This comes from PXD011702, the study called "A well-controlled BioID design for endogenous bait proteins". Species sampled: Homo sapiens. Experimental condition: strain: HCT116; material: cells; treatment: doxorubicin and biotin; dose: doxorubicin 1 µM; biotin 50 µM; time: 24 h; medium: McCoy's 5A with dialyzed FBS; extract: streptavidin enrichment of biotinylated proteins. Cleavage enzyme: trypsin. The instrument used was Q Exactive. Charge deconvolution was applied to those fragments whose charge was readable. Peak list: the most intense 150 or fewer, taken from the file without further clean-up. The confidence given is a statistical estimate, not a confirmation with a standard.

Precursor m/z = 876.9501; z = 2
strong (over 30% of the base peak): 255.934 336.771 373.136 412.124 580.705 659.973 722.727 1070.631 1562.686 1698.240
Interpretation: DEQFYWIIEALGIR
Estimated probability: 0.60
Alternative assignments: another sequence or form (prob. 0.40)
Peak annotations:
373.136: b3
1070.631: y9